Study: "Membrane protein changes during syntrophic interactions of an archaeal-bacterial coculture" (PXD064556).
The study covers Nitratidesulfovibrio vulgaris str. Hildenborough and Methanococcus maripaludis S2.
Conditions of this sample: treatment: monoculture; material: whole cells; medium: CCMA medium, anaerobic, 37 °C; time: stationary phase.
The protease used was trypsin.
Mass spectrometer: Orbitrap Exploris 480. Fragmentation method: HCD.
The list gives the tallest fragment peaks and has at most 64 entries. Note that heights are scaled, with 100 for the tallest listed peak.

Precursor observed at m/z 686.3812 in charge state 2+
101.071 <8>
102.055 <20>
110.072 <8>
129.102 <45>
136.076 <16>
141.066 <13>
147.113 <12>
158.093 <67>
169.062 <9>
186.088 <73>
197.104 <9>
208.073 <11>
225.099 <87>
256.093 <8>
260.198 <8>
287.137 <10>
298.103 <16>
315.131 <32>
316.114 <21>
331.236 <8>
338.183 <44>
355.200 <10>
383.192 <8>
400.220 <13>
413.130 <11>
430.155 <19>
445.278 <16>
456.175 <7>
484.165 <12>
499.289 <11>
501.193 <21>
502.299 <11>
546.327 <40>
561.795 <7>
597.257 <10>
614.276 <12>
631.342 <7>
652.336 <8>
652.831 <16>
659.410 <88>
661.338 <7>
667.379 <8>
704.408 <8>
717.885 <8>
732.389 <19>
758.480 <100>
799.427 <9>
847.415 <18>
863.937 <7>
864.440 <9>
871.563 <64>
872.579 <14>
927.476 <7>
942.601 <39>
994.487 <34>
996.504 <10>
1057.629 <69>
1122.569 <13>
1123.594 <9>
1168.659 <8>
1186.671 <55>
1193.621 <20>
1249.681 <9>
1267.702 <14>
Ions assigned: y7 at 758.480, y6 at 659.410, b2 at 186.088, y10 at 1057.629, a2 at 158.093, y8 at 871.563, y11 at 1186.671, y1-H2O at 129.102, y5 at 546.327, y9 at 942.601, b3 at 315.131, internal AED at 316.114, b5 at 501.193, E immonium at 102.055, b4 at 430.155, y4 at 445.278, b3-NH3 at 298.103, internal LTNA at 400.220, y1 at 147.113, b5-NH3 at 484.165, b6 at 614.276, b4-NH3 at 413.130, a3 at 287.137, b6-NH3 at 597.257, b2-NH3 at 169.062, y11-H2O at 1168.659, y3 at 331.236, y2 at 260.198, b9 at 927.476
Suggested sequence: NAEDALVLTNAIK (prob. 99%)
PTMs: none | Calculated mass: 1370.7405 Da | Mass error: +5.3 ppm | Explained intensity: 64% | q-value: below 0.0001 | Taxon: Methanococcus maripaludis | Observed mass: 1370.748 Da | Order not shown by the fragments: N1-A2